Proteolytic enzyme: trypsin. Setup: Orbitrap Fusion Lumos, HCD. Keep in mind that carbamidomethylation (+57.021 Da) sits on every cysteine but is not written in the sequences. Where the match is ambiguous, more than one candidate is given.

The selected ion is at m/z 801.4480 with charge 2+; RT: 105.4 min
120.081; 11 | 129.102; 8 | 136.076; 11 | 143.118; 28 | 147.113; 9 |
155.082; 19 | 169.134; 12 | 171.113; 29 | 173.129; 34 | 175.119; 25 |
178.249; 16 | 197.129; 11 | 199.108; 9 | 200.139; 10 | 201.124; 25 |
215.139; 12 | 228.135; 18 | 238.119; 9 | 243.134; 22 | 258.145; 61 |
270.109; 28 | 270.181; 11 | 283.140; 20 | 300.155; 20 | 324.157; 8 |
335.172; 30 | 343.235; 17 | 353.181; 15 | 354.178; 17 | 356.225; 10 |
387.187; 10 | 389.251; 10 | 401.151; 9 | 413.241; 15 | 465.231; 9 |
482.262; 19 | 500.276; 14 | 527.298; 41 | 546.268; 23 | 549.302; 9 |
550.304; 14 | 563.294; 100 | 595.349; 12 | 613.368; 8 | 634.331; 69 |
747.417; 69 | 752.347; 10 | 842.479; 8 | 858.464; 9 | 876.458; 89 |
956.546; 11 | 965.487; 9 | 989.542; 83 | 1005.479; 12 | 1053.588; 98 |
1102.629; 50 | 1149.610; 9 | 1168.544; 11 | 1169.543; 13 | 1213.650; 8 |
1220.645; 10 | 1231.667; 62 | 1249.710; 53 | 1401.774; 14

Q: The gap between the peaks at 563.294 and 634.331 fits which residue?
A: A gap of 71.037 fits alanine (A), residue mass 71.037.

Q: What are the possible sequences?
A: SLGIELLELAPGYAR, 99%

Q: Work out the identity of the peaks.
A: 563.294 y(5)+ | 876.458 y(8)+ | 989.542 y(9)+ | 747.417 y(7)+ | 634.331 y(6)+ | 1231.667 y(11)+ | 258.145 b(3)+ | 1102.629 y(10)+ | 173.129 a(2)+ | 171.113 int LG | 143.118 int LG-CO | 175.119 y(1)+ | 201.124 b(2)+ | 546.268 y(5)-NH3+ | 243.134 int IE | 300.155 int GIE | 482.262 b(5)-H2O+ | 155.082 int PG | 413.241 int LGIE | 500.276 b(5)+ | 1401.774 y(13)+ | 595.349 b(6)-H2O+ | 215.139 int IE-CO | 136.076 imm. Y | 1213.650 y(11)-H2O+

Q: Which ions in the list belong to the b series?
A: b2, b3 and b5.

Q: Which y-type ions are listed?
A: y1, y5, y6, y7, y8, y9, y10, y11 and y13.

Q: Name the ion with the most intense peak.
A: The peak at m/z 563.294 is the ion y(5)+, which here means the last 5 residues (PGYAR), charge 1+.

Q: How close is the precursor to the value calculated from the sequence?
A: Theoretical m/z = 801.4485, thus error = -0.6 ppm.